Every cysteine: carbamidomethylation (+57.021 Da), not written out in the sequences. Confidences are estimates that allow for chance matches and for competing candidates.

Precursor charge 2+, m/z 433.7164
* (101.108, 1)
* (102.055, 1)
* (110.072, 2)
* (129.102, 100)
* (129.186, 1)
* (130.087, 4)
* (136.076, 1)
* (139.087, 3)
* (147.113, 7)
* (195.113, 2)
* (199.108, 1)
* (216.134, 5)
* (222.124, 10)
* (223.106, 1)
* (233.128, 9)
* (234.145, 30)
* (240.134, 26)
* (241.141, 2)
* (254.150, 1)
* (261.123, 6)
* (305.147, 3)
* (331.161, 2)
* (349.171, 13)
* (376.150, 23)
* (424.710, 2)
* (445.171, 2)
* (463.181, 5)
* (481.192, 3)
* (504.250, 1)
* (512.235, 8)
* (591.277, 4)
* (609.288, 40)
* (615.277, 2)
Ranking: {"EKPYDSK": "confident"}
Modifications: none; Chemical formula: C38H59N9O14; Monoisotopic mass: 865.4181 Da; Share of listed intensity explained: 91%; Protein match: Epithelial cell adhesion molecule (EPCAM, P16422)
Fragment assignments: 101.108 (K immonium); 102.055 (a1); 129.102 (y1-H2O); 130.087 (y1-NH3); 136.076 (Y immonium); 147.113 (y1); 216.134 (y2-H2O); 233.128 (int PY-CO); 234.145 (y2); 240.134 (b2-H2O); 261.123 (int PY); 305.147 (y5++); 331.161 (y3-H2O); 349.171 (y3); 376.150 (int PYD); 424.710 (parent-H2O++); 463.181 (int PYDS); 512.235 (y4); 591.277 (y5-H2O); 609.288 (y5); 615.277 (b5-H2O)

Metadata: The sample derives from Homo sapiens. Sample details: run type: fraction series; material: kidney cortex biopsy, pooled; fraction: gel slice 15. The proteins had been digested by trypsin. The instrument in this experiment was Q Exactive HF.